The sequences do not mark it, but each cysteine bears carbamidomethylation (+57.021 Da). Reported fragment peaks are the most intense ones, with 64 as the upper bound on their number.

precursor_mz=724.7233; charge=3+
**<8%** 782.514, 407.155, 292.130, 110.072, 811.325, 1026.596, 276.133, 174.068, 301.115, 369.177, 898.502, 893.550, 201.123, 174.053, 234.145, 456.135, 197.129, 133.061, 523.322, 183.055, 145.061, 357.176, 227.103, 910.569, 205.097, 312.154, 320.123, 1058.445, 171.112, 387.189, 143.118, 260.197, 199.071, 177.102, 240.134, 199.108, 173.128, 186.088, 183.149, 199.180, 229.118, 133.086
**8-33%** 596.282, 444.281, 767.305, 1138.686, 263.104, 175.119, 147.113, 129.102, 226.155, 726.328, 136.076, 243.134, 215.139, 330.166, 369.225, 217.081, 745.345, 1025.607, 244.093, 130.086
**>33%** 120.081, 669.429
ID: SGFDQGLSEILDQLPKPSIK
Confidence: 0.99
Modified residues: none
Molecular formula: C97H158N24O32
Calculated mass: 2171.1474 Da
Error: +0.3 ppm
Bond coverage: 11 of 19
Assignments:
y(1)+	147.113
y(2)+	260.197
y(4)+	444.281
y(6)+	669.429
y(7)+	782.514
y(8)+	910.569
y(9)+	1025.607
y(10)+	1138.686
b(2)+	145.061
b(3)+	292.130
b(4)+	407.155
y(1)-H2O+	129.102
y(1)-NH3+	130.086
y(8)-NH3+	893.550
GL-CO internal	143.118
GL internal	171.112
LS-CO internal	173.128
GF-CO internal	177.102
QG internal	186.088
SE-H2O internal	199.071
LS internal	201.123
GF internal	205.097
EI-CO internal	215.139
SE internal	217.081
PK internal	226.155
LD internal	229.118
EI internal	243.134
DQ internal	244.093
FD internal	263.104
DQG internal	301.115
LSE-H2O internal	312.154
GFD internal	320.123
LSE internal	330.166
LDQ internal	357.176
GLSE internal	387.189
PKPSI internal	523.322
imm F	120.081

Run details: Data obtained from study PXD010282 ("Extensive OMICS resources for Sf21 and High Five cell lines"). The study's record names Spodoptera frugiperda and Trichoplusia ni. The digest was prepared with trypsin. The peak lists were processed by MaxQuant, which moves fragments of known charge to their 1+ m/z.